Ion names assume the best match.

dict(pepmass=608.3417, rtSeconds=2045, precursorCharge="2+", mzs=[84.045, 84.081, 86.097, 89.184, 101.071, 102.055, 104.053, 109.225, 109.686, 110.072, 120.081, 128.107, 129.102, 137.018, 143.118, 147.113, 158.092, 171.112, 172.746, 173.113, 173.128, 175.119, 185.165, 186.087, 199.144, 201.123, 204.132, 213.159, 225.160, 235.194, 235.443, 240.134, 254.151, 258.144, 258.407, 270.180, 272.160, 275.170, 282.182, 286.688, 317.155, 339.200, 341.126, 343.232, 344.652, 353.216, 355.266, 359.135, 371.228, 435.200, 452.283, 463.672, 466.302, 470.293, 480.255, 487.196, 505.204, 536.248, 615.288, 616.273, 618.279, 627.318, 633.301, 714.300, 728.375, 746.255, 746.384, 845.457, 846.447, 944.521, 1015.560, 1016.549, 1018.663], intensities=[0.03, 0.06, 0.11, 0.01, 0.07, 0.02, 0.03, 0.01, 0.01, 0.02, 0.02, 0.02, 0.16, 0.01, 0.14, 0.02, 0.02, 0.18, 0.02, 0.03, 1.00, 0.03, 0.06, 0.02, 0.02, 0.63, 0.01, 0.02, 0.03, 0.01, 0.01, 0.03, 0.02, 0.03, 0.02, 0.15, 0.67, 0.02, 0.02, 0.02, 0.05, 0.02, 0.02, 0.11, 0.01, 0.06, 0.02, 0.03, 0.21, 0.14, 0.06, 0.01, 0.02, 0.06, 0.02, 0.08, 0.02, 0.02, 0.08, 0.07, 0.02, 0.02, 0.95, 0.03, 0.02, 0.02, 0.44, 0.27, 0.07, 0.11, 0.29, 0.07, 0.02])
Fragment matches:
147.113  y1 +K
275.170  y2 +Q
435.200  y3 +C[Carbamidomethyl]
536.248  y4 +T
633.301  y5 +P
317.155  y5 2+
746.384  y6 +L
845.457  y7 +V
944.521  y8 +V
1015.560  y9 +A
201.123  b2 +TV
272.160  b3 +A
371.228  b4 +V
470.293  b5 +V
129.102  y1-H2O
258.144  y2-NH3
615.288  y5-H2O
616.273  y5-NH3
728.375  y6-H2O
254.151  b3-H2O
353.216  b4-H2O
452.283  b5-H2O
173.128  a2
343.232  a4
143.118  internal VA-CO
171.112  internal VA
185.165  internal VL-CO
199.144  internal VV
213.159  internal VL
270.180  internal VAV
341.126  internal PTC[Carbamidomethyl]-H2O
359.135  internal PTC[Carbamidomethyl]
487.196  internal PTC[Carbamidomethyl]Q
84.045  Imm-Q-NH3
84.081  Imm-K-NH3
86.097  Imm-L/I
101.071  Imm-Q
Putative IDs:
* TVAVVLPTC[Carbamidomethyl]QK: near certain
Chemical formula: C53H94N14O16S; Monoisotopic mass: 1214.6693 Da; Cleavages seen: 9 of 10; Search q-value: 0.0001; Protein: Leucyl aminopeptidase LAP (TGGT1_290670, S7UP88); Observed mass: 1214.669 Da; Order not fixed by the main ion series: T1-V2

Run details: Sample source (organism): Toxoplasma gondii GT1. Enzyme used for proteolysis: trypsin. Instrument used: Q Exactive Plus.